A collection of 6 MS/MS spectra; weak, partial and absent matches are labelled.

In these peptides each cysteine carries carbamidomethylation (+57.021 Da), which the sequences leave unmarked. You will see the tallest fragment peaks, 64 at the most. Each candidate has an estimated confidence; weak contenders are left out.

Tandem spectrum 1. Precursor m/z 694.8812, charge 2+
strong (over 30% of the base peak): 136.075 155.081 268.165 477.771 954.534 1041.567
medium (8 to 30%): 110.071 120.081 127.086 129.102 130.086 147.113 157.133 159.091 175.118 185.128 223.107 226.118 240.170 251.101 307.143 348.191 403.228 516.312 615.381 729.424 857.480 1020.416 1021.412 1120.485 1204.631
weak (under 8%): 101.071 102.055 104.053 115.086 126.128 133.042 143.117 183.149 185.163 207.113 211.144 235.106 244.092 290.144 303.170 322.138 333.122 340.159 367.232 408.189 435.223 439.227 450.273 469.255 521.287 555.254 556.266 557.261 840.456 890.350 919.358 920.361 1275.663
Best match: IAYSPQNVILDR
Estimated probability: 0.99
Matched intensity: 62%
Specificity: one end was not made by the enzyme
Ion assignments: Imm-Q at 101.07; Imm-Y at 136.08; a(2) at 157.13; y(1) at 175.12; b(2) at 185.13; internal AY-CO at 207.11; internal YS-CO at 223.11; internal PQ at 226.12; internal AY at 235.11; internal YS at 251.10; y(2) at 290.14; internal AYS at 322.14; internal PQN at 340.16; b(3) at 348.19; y(3) at 403.23; b(4) at 435.22; internal PQNV at 439.23; y(8)-NH3++ at 469.26; y(8)++ at 477.77; y(4) at 516.31; y(9)++ at 521.29; y(5) at 615.38; y(6) at 729.42; y(7)-NH3 at 840.46; y(7) at 857.48; y(8) at 954.53; y(9) at 1041.57; y(10) at 1204.63; y(11) at 1275.66

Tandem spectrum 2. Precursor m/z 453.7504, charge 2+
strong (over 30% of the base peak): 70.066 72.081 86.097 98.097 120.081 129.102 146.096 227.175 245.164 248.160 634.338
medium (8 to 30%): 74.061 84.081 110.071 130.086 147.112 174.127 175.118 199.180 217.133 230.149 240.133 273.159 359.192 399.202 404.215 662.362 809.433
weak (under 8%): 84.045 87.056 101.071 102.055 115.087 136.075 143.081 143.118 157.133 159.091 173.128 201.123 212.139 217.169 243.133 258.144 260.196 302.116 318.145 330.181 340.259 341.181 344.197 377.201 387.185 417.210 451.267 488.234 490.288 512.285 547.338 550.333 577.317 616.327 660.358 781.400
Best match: [Delta:H(2)C(2)]-VFGSLETK
Estimated probability: 0.85
Matched intensity: 62%
Ion assignments: Imm-V at 72.08; Imm-T at 74.06; Imm-E-H2O at 84.05; Imm-K-NH3 at 84.08; Imm-L/I at 86.10; a(1) at 98.10; Imm-E at 102.06; Imm-F at 120.08; y(1)-H2O at 129.10; y(1)-NH3 at 130.09; y(1) at 147.11; internal SL-CO at 173.13; internal SL at 201.12; y(2)-H2O at 230.15; internal GSL-H2O at 240.13; internal LE at 243.13; a(2) at 245.16; y(2) at 248.16; internal GSL at 258.14; b(2) at 273.16; b(3) at 330.18; y(3)-H2O at 359.19; y(3) at 377.20; internal GSLE at 387.19; b(4)-H2O at 399.20; b(4) at 417.21; y(4) at 490.29; b(5)-H2O at 512.29; y(5) at 577.32; y(6)-H2O at 616.33; y(6) at 634.34; y(7) at 781.40

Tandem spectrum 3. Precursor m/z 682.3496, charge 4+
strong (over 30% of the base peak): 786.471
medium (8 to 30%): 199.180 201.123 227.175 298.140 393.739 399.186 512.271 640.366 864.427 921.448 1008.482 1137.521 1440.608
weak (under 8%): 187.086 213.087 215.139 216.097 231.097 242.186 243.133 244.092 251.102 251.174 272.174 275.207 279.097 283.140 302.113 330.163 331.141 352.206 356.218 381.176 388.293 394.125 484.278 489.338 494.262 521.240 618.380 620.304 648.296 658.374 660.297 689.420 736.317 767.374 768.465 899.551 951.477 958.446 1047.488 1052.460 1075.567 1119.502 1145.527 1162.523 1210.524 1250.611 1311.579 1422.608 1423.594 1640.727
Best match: TVETGTTNTKDVDYDWIPAETLKK isolated at M+1
Estimated probability: 0.90
Matched intensity: 46%
Ion assignments: b(2) at 201.12; y(2) at 275.21; internal PAE at 298.14; b(3) at 330.16; y(3) at 388.29; y(7)++ at 393.74; internal DYD at 394.13; internal PAET at 399.19; y(4) at 489.34; internal PAETL at 512.27; y(5) at 618.38; internal PAETLK at 640.37; y(6) at 689.42; y(7)-H2O at 768.47; y(7) at 786.47; y(8) at 899.55; b(15) at 1640.73

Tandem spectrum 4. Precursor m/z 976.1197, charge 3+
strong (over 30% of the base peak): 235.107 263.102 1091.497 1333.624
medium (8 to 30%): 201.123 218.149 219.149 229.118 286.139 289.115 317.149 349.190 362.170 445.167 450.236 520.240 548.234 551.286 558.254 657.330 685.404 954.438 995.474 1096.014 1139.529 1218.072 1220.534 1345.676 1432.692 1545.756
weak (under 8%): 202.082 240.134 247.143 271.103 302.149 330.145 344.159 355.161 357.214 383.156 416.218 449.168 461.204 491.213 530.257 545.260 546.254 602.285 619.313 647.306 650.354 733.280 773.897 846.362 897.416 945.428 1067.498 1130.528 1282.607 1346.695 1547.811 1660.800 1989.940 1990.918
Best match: DFVEGLSGATWVDVVQ[Deamidated]EHGSCVTTMAK isolated at M+2
Estimated probability: 0.70
Also possible: DFVEGLSGATWVDVVQEHGSCVTTMAK isolated at M+3, probability 0.15
Ion assignments (top candidate): y(2)-NH3 at 201.12; y(2) at 218.15; internal FV-CO at 219.15; internal VE at 229.12; a(2) at 235.11; internal FV at 247.14; b(2) at 263.10; internal VEG at 286.14; b(3)-H2O at 344.16; y(3) at 349.19; b(3) at 362.17; y(4) at 450.24; b(4) at 491.21; a(5) at 520.24; y(10)++ at 546.25; b(5) at 548.23; y(5) at 551.29; y(6) at 650.35; y(8) at 897.42; y(9) at 954.44; y(10) at 1091.50; y(11) at 1220.53

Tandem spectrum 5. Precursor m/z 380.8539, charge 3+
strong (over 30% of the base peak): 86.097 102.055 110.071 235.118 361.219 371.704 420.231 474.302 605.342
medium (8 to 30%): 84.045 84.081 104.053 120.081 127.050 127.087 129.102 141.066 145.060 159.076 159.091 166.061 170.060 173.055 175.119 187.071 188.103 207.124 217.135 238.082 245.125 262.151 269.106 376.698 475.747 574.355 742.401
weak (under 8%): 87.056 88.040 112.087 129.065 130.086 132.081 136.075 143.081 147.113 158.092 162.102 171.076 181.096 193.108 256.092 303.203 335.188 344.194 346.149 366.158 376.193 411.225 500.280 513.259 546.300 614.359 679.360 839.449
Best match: N[Deamidated]GEPHMIVSR
Estimated probability: 0.99
Matched intensity: 71%
Ion assignments: Imm-E-H2O at 84.05; Imm-L/I at 86.10; a(1) at 88.04; Imm-E at 102.06; Imm-M at 104.05; Imm-H at 110.07; Imm-R-NH3 at 112.09; a(2) at 145.06; y(1)-NH3 at 158.09; internal GE-CO at 159.08; b(2) at 173.06; y(1) at 175.12; internal GE at 187.07; internal PH-CO at 207.12; internal PH at 235.12; y(2)-NH3 at 245.13; y(2) at 262.15; internal HM at 269.11; y(3)-NH3 at 344.19; y(3) at 361.22; internal PHM at 366.16; y(6)++ at 371.70; y(7)-H2O++ at 411.23; y(7)++ at 420.23; y(4) at 474.30; y(8)-H2O++ at 475.75; y(9)++ at 513.26; y(5) at 605.34; y(6) at 742.40; y(7) at 839.45

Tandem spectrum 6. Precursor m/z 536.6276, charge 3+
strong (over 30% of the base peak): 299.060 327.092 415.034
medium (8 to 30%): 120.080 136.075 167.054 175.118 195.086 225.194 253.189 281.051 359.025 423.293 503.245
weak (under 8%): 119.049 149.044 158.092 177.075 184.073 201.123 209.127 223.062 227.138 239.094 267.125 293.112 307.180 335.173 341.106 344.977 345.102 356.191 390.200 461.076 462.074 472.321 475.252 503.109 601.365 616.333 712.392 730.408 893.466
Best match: [Delta:H(2)C(2)]-VTFELVYEELLAR
Estimated probability: 0.90
Matched intensity: 24%
Ion assignments: Imm-F at 120.08; Imm-Y at 136.08; y(1)-NH3 at 158.09; y(1) at 175.12; b(2)-H2O at 209.13; b(2) at 227.14; b(3)-H2O at 356.19; internal FEL at 390.20; y(4) at 472.32; a(4) at 475.25; b(4) at 503.25; y(5) at 601.37; b(5) at 616.33; y(6)-H2O at 712.39; y(6) at 730.41; y(7) at 893.47

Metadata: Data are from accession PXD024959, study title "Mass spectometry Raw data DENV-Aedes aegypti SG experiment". The study covers Aedes aegypti and Dengue virus. Digestion: trypsin.